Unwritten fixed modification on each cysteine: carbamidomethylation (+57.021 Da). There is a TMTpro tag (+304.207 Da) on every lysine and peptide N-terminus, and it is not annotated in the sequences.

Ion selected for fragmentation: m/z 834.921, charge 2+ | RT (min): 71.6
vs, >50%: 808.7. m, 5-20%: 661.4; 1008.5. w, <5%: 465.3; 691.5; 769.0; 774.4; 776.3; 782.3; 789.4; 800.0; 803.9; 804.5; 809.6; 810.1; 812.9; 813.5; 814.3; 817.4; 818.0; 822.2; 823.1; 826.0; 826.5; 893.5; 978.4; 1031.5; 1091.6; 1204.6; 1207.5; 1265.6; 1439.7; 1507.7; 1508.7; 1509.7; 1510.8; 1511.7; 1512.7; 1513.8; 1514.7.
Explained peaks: 661.4 y6+ | 691.5 b3+ | 776.3 y7+ | 826.0 prec-H2O++ | 893.5 b5+ | 1008.5 b6+
Candidate peptides:
1. CLLSDDAGATWR, probability 85%
Mods: only the fixed ones
Molecular formula: C65[13C]7H114N18[15N]2O23S
Backbone bonds with an ion: 3 of 11
Species: Streptomyces formicae

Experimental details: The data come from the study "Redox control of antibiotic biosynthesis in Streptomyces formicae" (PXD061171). Taxon: Streptomyces formicae. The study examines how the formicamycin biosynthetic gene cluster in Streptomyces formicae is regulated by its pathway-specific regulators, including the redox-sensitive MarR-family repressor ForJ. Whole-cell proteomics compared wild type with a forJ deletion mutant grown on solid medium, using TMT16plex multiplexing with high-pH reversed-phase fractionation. The sample: material: whole-cell biomass; medium: SFM agar; time: 5 days growth. Digestion protease: trypsin. The instrument in this experiment was Orbitrap Eclipse; ions were fragmented by CID. Low-resolution MS/MS; allow 0.5 m/z on fragment masses.